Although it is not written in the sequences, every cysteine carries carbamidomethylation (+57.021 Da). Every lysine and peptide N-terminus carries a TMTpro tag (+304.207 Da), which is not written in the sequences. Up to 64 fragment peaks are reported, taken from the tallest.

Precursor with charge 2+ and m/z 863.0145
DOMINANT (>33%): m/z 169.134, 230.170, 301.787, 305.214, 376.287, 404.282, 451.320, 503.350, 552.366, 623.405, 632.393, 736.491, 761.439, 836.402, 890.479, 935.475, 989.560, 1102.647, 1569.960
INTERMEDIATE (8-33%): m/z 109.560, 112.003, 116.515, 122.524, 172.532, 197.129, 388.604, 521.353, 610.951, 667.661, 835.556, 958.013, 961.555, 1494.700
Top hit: VVEEEVIATK [very high]
Modified residues: only the fixed ones | Mass error: -4.2 ppm | Intensity explained: 56% | Bond coverage: 9 of 9 | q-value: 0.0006 | Order taken from the database: none
Fragment assignments: tag ion at 305.214, a1 at 376.287, b1 at 404.282, y1 at 451.320, b2 at 503.350, y2 at 552.366, y3 at 623.405, b3 at 632.393, y4 at 736.491, b4 at 761.439, y5 at 835.556, b5 at 890.479, a6 at 961.555, b6 at 989.560, b7 at 1102.647

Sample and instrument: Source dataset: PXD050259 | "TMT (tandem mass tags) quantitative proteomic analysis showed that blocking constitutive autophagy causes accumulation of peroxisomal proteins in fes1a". The biological material was derived from Arabidopsis thaliana. Sample conditions: material: seedlings; medium: MS solid medium. Cleaved with trypsin. The peptide ions were fragmented by HCD; the mass spectrometer was Q Exactive HF.